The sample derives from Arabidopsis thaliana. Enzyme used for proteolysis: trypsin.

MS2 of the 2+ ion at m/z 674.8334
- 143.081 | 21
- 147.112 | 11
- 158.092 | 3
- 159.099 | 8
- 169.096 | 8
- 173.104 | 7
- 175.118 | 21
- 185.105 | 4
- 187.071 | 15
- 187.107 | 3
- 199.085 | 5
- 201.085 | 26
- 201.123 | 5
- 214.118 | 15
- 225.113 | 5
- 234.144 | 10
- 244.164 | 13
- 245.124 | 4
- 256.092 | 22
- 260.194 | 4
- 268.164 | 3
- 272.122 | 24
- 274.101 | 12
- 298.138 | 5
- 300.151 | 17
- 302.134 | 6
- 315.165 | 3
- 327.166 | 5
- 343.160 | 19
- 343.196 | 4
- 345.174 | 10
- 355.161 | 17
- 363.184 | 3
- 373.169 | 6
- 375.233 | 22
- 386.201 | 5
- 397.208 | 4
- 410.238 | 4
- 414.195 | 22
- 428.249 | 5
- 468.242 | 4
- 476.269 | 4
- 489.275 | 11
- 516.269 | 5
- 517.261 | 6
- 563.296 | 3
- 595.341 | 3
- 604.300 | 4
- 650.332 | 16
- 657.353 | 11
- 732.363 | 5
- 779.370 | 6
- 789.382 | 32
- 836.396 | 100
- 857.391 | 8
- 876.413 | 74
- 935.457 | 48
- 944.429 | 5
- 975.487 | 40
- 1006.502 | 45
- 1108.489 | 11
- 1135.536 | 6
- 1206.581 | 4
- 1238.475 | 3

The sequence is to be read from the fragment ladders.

Precursor at m/z 674.8334 and 2+, hence neutral mass 1347.652 Da.

Beginning at water plus a proton (19.018), read the y ions from the C-terminus:
y1 147.112: +128.094 = K
y2 234.144: +87.032 = S
y3 363.184: +129.040 = E
y4 476.269: +113.085 = L/I
y5 563.296: +87.027 = S
y6 650.332: +87.036 = S
y7 779.370: +129.038 = E
y8 836.396: +57.026 = G
y9 935.457: +99.061 = V
y10 1006.502: +71.045 = A
y11 1135.536: +129.034 = E
y12 1206.581: +71.045 = A
How far from the last y ion to MH+? 142.08 = perhaps A + A

The b series is read from the N-terminus and starts from a proton (1.007):
b2 143.081: +142.074 = perhaps A + A
b3 214.118: +71.037 = A
b4 343.160: +129.042 = E
b5 414.195: +71.035 = A

That gives [142.074 Da]AEAVGESSLESK; these steps do not settle the rest. Mass does not tell L from I, so L stands for either.

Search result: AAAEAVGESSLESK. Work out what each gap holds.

The gap of 142.074 is AA, calculated 142.074.
The whole peptide comes to 1347.652 Da, against 1347.652 measured.

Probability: 99%
Peak assignments: 836.396: y8, 935.457: y9, 1006.502: y10, 201.085: internal AE, 272.122: internal AAE, 256.092: internal GES-H2O, 414.195: b5, 143.081: b2, 343.160: b4, 300.151: internal EAV, 650.332: y6, 187.071: internal GE, 214.118: b3, 274.101: internal GES, 147.112: y1, 345.174: y3-H2O, 234.144: y2, 779.370: y7, 373.169: internal VGES, 1135.536: y11, 386.201: a5, 201.123: internal SL, 1206.581: y12, 476.269: y4, 468.242: y9^2, 363.184: y3, 563.296: y5, 315.165: a4